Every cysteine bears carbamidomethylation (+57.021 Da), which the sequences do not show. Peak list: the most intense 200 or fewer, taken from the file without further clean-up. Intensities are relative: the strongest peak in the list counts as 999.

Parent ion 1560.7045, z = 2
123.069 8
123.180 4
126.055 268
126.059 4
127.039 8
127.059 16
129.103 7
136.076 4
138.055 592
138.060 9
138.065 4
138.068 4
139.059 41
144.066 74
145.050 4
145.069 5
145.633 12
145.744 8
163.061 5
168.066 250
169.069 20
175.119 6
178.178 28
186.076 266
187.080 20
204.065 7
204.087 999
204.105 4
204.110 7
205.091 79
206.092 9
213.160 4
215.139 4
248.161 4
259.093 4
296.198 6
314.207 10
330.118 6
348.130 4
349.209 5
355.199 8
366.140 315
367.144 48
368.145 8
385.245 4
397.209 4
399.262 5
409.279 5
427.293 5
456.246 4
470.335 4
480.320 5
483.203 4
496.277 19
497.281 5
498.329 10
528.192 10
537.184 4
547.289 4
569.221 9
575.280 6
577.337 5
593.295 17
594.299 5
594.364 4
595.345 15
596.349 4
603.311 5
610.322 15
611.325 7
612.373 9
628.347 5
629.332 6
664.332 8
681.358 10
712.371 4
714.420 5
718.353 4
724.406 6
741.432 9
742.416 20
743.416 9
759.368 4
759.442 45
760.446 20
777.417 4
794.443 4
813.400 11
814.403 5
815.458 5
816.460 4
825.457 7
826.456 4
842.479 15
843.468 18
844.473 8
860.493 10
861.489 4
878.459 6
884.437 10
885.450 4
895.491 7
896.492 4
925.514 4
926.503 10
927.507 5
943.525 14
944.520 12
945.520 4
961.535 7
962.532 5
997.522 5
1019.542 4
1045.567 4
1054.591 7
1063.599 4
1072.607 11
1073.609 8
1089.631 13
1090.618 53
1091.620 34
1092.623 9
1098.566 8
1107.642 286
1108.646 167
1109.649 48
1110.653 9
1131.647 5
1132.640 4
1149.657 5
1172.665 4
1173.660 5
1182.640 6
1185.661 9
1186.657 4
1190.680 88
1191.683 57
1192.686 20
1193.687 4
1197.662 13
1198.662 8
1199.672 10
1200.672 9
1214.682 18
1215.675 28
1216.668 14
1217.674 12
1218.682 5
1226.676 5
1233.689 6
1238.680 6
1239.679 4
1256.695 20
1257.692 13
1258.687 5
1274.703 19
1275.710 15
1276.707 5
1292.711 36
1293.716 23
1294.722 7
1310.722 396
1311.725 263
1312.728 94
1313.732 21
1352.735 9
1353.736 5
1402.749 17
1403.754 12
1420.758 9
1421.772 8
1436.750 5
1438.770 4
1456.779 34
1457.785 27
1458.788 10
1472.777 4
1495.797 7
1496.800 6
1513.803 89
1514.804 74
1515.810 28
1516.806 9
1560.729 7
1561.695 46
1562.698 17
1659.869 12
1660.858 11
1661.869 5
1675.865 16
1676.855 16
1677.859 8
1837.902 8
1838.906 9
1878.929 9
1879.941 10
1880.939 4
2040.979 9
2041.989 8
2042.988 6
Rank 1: VLTLAN[Glycan:HexNAc6Hex4Fuc1]FTTK, probability 0.90
Precursor mass error: +4.9 ppm | Share of listed intensity explained: 73% | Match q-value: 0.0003 | Organism: Mus musculus | Order not fixed by the main ion series: V1-L4, T8-K10
Ion assignments:
204.09 HexNAc
138.06 HexNAc fragment
1310.72 Y1
366.14 HexHexNAc
1107.64 Y0
186.08 HexNAc-H2O
1311.73 Y1 iso1
168.07 HexNAc-2H2O
1108.65 Y0 iso1
1312.73 Y1 iso2
1513.80 Y2
205.09 HexNAc iso1
144.07 HexNAc fragment
1514.80 Y2 iso1
1109.65 Y0 iso2
367.14 HexHexNAc iso1
759.44 b(7)
1456.78 Y1+Fuc
1515.81 Y2 iso2
1457.79 Y1+Fuc iso1
1313.73 Y1 iso3
169.07 HexNAc-2H2O iso1
760.45 b(7) iso1
742.42 b(7)-NH3
187.08 HexNAc-H2O iso1
496.28 y(4)
843.47 b(8)-NH3
593.30 y(5)-NH3
1675.87 Y3
1676.86 Y3 iso1
595.35 b(6)-NH3
842.48 b(8)-H2O
610.32 y(5)
943.53 b(9)-H2O
1659.87 Y2+Fuc
528.19 Hex2HexNAc
498.33 b(5)
681.36 y(6)
1458.79 Y1+Fuc iso2
1516.81 Y2 iso3
743.42 b(7)-NH3 iso1
206.09 HexNAc iso2
1110.65 Y0 iso3
368.15 HexHexNAc iso2
844.47 b(8)-NH3 iso1
1677.86 Y3 iso2
129.10 y(1)-H2O
611.33 y(5) iso1
399.26 LTLA internal
145.07 HexNAc fragment iso1
594.30 y(5)-NH3 iso1
497.28 y(4) iso1
215.14 LT internal
596.35 b(6)-NH3 iso1
470.34 a(5)

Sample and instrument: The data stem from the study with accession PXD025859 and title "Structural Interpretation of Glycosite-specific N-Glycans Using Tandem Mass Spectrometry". Proteins reduced (DTT), alkylated (iodoacetamide), trypsin digested twice, desalted on C18/HLB; intact glycopeptides enriched by Oasis MAX and/or ZIC-HILIC in different orders; some treated with exoglycosidases; LC-MS/MS on Orbitrap Fusion Lumos with stepped collision energy. Proteins were cut into peptides with trypsin. The instrument was Orbitrap Fusion Lumos, and the fragmentation method was HCD.